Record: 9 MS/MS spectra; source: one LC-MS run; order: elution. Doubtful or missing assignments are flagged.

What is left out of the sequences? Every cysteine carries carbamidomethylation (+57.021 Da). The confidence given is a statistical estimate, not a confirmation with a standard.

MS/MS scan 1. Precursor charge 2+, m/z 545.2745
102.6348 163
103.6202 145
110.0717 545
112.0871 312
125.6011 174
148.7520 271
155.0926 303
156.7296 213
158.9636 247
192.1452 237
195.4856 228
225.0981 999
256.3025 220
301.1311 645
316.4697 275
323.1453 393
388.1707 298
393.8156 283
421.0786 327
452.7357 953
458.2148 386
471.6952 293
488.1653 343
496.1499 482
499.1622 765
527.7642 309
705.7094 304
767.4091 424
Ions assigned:
y8++ 452.7357
imm H 110.0717
y7 767.4091
b3 323.1453
Sequences that fit: {"GQHYSGQKGK": "toss-up"}

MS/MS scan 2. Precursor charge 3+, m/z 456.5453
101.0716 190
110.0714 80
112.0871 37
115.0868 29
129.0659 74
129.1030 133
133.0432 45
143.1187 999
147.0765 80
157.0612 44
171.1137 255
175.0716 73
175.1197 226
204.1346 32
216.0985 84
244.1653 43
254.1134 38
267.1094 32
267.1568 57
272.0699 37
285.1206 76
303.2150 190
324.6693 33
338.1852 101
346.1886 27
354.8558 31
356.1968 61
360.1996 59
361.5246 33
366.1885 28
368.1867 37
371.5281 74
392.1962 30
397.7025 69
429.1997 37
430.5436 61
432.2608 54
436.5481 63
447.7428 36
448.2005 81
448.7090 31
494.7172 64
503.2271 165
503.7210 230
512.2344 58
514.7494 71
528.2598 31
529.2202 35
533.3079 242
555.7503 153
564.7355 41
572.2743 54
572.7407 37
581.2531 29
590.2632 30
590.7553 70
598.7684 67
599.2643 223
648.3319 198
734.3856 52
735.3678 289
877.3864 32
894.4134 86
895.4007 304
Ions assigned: none made
Sequences that fit: no peptide assigned

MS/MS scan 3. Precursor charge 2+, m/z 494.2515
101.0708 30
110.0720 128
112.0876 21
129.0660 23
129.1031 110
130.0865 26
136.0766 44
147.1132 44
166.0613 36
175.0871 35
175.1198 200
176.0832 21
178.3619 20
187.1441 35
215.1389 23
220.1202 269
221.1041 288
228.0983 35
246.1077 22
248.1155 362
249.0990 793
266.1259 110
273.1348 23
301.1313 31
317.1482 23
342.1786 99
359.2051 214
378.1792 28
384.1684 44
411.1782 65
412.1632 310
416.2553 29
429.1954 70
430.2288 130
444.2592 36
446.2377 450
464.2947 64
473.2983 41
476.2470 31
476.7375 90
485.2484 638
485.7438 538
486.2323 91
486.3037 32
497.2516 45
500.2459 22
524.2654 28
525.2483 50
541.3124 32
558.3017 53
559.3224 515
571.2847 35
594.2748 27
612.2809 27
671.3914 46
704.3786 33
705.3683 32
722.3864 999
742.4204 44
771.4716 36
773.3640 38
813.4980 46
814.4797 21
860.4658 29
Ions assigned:
y6 722.3864
b2-NH3 249.0990
precursor-H2O++ 485.2484
precursor-NH3++ 485.7438
y5 559.3224
y4 446.2377
b2-H2O 248.1155
b3-NH3 412.1632
y3 359.2051
y1 175.1198
y7++ 430.2288
imm H 110.0720
b2 266.1259
y3-NH3 342.1786
b3-H2O 411.1782
b4-NH3 525.2483
imm Y 136.0766
y6-H2O 704.3786
y5-H2O 541.3124
internal-HY 301.1313
a1 101.0708
b4-H2O 524.2654
b5-NH3 612.2809
internal-HY-CO 273.1348
imm R-NH3 112.0876
Sequences that fit: {"QHYLSPSR": "near certain"}

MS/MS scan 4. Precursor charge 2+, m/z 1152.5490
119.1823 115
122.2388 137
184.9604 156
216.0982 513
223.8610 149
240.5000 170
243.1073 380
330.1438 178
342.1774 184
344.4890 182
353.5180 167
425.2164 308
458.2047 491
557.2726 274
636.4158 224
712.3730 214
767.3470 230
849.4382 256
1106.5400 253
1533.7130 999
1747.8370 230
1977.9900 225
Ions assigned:
y13 1533.7130
b2 216.0982
b4 458.2047
b5 557.2726
y7 849.4382
y9 1106.5400
y13++ 767.3470
y15 1747.8370
y6 712.3730
internal-NQV 342.1774
b3 330.1438
Sequences that fit: {"SQNQVTIPSQDQEHGHKENK": "very likely"}

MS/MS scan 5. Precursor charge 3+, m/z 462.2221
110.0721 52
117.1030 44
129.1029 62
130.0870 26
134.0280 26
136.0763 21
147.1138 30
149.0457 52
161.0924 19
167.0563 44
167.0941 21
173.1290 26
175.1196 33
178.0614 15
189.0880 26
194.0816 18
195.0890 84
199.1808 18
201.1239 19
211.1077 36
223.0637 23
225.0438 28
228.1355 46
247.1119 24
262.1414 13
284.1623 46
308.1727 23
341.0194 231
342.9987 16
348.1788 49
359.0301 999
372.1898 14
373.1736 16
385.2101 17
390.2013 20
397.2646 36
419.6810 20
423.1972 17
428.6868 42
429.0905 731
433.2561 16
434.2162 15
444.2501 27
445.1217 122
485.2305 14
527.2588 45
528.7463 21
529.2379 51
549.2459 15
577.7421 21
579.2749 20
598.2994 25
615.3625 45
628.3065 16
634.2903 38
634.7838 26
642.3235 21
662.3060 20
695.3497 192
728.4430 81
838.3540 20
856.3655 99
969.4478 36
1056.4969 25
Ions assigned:
y6 856.3655
y6++ 428.6868
y1 175.1196
y8++ 528.7463
imm Y 136.0763
y6-H2O++ 419.6810
y6-H2O 838.3540
Sequences that fit: {"TQVTVQYM(ox)QDR": "likely"}
Another precursor seems to contribute: VQTSLCPAHQDK (3+, m/z 461.89): y1 147.1138, b2 228.1355, y2 262.1414, y3 390.2013, y4 527.2588, y5 598.2994, y6 695.3497

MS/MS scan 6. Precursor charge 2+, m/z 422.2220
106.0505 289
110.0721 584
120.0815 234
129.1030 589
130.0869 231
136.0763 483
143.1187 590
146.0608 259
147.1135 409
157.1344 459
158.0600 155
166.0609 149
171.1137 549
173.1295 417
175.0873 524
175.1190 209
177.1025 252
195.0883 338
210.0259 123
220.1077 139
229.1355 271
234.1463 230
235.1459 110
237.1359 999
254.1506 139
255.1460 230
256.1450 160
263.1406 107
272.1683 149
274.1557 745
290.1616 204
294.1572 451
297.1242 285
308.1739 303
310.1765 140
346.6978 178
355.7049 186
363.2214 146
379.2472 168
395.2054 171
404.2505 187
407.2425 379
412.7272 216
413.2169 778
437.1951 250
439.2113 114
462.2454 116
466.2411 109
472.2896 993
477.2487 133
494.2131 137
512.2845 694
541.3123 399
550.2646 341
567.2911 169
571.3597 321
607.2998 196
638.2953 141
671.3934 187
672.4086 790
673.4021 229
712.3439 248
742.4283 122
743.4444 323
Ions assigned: none made
Sequences that fit: none found

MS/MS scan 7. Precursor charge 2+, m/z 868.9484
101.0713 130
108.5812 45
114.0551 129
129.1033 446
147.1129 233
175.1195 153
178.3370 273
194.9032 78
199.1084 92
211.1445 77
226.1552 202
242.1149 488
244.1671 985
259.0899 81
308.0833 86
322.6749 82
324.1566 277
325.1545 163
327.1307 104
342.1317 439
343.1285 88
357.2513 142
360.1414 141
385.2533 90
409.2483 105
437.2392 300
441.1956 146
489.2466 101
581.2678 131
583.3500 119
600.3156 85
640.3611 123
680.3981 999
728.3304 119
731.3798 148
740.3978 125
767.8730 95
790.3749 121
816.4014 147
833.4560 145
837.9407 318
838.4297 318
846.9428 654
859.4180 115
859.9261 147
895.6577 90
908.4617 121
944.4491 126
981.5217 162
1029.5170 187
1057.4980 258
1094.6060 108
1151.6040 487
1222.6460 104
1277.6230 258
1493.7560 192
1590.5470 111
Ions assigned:
y6 680.3981
y2 244.1671
b2 242.1149
y10 1151.6040
y1-H2O 129.1033
internal-IPPE 437.2392
internal-PPE 324.1566
b9 1057.4980
y1 147.1129
y2-H2O 226.1552
b13 1493.7560
b3-H2O 325.1545
precursor-H2O++ 859.9261
y3 357.2513
imm Q 101.0713
b1 114.0551
y11++ 640.3611
y5 583.3500
Sequences that fit: {"(ac)-AQTDKPTCIPPELPK": "near certain"}

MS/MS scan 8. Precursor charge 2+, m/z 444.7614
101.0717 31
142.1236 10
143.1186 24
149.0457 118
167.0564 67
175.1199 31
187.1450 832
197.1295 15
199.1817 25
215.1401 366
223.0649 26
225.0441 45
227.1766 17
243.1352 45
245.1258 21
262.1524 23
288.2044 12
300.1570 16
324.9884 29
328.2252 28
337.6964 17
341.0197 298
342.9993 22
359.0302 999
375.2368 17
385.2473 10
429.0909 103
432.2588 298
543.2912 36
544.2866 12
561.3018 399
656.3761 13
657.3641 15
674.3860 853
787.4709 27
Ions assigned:
y6 674.3860
a2 187.1450
y5 561.3018
b2 215.1401
y4 432.2588
internal-LE 243.1352
y5-H2O 543.2912
y1 175.1199
b3 328.2252
y7 787.4709
internal-LL-CO 199.1817
y2 262.1524
y2-NH3 245.1258
y6++ 337.6964
y3 375.2368
internal-LL 227.1766
internal-LEG 300.1570
b2-H2O 197.1295
y6-NH3 657.3641
y6-H2O 656.3761
Sequences that fit: {"TLLEGISR": "near certain"}

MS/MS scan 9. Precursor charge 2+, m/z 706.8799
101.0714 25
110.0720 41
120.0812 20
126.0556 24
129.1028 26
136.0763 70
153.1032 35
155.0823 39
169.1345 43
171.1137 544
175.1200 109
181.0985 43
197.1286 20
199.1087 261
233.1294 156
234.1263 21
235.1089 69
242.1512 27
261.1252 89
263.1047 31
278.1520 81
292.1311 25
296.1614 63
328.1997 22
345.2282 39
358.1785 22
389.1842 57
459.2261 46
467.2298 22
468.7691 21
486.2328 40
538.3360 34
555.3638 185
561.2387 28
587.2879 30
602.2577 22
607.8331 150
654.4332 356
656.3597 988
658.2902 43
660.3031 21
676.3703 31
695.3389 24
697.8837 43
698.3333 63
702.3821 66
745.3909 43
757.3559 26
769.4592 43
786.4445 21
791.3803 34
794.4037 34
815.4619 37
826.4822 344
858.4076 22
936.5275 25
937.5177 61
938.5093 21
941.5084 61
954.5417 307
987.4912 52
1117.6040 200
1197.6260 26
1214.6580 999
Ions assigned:
y11 1214.6580
y12++ 656.3597
a2 171.1137
y6 654.4332
y8 826.4822
y9 954.5417
b2 199.1087
y10 1117.6040
y5 555.3638
internal-PY-CO 233.1294
y11++ 607.8331
y1 175.1200
internal-PY 261.1252
b3-H2O 278.1520
imm Y 136.0763
b3 296.1614
y9-NH3 937.5177
internal-PYQ 389.1842
b4 459.2261
y7 769.4592
internal-VP-CO 169.1345
b2-H2O 181.0985
precursor-H2O++ 697.8837
internal-PPYQGD 658.2902
y3 345.2282
y5-NH3 538.3360
b5 587.2879
y11-NH3 1197.6260
imm Q 101.0714
internal-YQ 292.1311
y9-H2O 936.5275
y3-NH3 328.1997
internal-PPY 358.1785
b8 858.4076
y9-H2O++ 468.7691
internal-PYQGDV 660.3031
internal-VP 197.1286
Sequences that fit: {"TPPYQGDVPLGIR": "near certain"}

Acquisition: Biological source: Homo sapiens. Recorded for this sample: material: sperm; extract: acid-extracted protamines, gel bands of protamine 1 and 2. The proteins underwent trypsin digestion. The instrument in this experiment was Orbitrap Fusion Lumos.